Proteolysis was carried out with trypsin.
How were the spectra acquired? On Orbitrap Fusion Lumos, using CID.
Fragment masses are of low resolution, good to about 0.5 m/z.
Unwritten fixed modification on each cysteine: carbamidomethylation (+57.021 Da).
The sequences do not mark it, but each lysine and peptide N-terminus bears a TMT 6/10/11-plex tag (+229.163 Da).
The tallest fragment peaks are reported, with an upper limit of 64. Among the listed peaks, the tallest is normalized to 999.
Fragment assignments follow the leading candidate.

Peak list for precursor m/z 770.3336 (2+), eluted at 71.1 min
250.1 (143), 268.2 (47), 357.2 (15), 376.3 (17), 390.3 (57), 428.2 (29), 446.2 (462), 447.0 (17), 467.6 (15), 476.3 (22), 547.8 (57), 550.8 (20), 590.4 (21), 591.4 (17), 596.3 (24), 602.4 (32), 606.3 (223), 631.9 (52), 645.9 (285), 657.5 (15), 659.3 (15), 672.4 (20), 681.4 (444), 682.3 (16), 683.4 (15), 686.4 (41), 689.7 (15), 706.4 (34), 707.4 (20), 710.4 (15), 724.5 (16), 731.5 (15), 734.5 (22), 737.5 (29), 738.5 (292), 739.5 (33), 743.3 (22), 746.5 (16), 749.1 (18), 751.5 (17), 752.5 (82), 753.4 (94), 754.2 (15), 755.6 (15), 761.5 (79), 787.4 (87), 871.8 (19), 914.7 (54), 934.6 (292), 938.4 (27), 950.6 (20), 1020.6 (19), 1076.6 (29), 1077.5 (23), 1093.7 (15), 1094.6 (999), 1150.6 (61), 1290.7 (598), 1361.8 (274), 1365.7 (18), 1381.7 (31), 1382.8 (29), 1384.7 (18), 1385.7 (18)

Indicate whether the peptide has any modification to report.
None to report.

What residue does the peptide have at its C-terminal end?
C = cysteine.

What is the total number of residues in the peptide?
The peptide has 11 residues.

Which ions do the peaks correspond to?
y2 +AC at 250.1; y4 +PV at 446.2; y5 +C at 606.3; y6 +F at 753.4; y8 +GQ at 938.4; y10 +PD at 1150.6; b1 +C at 390.3; b3 +PD at 602.4; b5 +GQ at 787.4; b6 +F at 934.6; b7 +C at 1094.6; b9 +PV at 1290.7; b10 +A at 1361.8; y4-18 at 428.2; b7-18 at 1076.6; p-18^2+ at 761.5

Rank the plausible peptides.
* CPDGQFCPVAC (99%)